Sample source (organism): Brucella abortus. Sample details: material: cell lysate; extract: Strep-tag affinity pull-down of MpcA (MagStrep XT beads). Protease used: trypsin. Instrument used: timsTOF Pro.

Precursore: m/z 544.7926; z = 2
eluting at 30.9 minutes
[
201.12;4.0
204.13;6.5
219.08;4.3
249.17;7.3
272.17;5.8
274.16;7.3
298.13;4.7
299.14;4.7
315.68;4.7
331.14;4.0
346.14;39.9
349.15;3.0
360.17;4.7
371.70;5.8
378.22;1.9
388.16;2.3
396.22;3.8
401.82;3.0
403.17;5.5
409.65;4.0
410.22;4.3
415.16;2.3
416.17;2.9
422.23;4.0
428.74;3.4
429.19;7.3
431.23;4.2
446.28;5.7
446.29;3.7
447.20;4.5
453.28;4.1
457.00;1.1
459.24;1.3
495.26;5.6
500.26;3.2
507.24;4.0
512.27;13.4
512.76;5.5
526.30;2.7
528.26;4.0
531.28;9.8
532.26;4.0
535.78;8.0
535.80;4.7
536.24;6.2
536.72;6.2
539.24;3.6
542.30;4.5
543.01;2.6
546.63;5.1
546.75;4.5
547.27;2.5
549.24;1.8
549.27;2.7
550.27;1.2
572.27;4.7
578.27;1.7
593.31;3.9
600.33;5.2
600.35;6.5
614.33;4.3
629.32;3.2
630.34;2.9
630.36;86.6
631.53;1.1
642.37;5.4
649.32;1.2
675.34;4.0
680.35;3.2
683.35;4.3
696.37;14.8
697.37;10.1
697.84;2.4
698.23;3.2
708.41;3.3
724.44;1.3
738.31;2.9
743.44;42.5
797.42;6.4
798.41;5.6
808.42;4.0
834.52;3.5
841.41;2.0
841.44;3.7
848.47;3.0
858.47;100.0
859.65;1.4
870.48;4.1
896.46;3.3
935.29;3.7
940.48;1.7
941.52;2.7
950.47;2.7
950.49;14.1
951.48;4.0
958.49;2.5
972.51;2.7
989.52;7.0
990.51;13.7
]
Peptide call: VMDLSPTGIR (near certain)
Modified residues: none
Elemental formula: C46H81N13O15S
Theoretical neutral mass: 1087.5696 Da
Precursor error: +1.0 ppm
Explained intensity: 46%
Backbone bonds with an ion: 6 of 9
Organism: Brucella abortus
Neutral mass: 1087.571 Da
Interpreted peaks: [(446.28, "y4"), (272.17, "y5(2+)"), (630.36, "y6"), (315.68, "y6(2+)"), (743.44, "y7"), (858.47, "y8"), (989.52, "y9"), (495.26, "y9(2+)"), (346.14, "b3"), (526.30, "y5-NH3"), (841.44, "y8-NH3"), (896.46, "b9-H2O"), (535.78, "p-H2O(2+)"), (201.12, "internal-LS")]